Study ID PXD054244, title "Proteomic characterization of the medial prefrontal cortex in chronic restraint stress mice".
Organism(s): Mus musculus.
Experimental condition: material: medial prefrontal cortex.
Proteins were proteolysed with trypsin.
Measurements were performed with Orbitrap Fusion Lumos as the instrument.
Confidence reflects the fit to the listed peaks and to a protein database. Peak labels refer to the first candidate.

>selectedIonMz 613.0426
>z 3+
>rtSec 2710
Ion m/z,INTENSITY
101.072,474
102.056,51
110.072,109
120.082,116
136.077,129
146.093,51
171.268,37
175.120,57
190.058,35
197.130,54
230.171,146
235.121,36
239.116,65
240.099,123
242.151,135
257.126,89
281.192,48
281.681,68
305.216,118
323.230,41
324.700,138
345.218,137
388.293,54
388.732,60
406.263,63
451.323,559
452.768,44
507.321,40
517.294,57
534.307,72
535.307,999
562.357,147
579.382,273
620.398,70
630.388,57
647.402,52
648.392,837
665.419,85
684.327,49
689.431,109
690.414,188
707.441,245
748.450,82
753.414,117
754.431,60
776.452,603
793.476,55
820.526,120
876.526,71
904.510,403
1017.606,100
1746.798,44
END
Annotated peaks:
  451.323 y_1
  579.382 y_2
  707.441 y_3
  820.526 y_4
  406.263 b_1
  535.307 b_2
  648.392 b_3
  776.452 b_4
  904.510 b_5
  562.357 y_2-NH3
  281.681 y_2-NH3²⁺
  689.431 y_3-H2O
  690.414 y_3-NH3
  517.294 b_2-H2O
  630.388 b_3-H2O
  620.398 a_3
  242.151 internal LQ
  257.126 internal QQ
  101.072 Imm-Q
  102.056 Imm-E
  305.216 cleaved tag
Peptide candidates: {"(+304.21)-TELQQLIQQK(+304.21)": 0.99}
Error: +5.1 ppm; Intensity explained: 71%; Cleavages seen: 9 of 9; Protein match: Phosphoinositide 3-kinase regulatory subunit 4 (Pik3r4, Q8VD65); Observed mass: 1836.106 Da; Order not fixed by the main ion series: none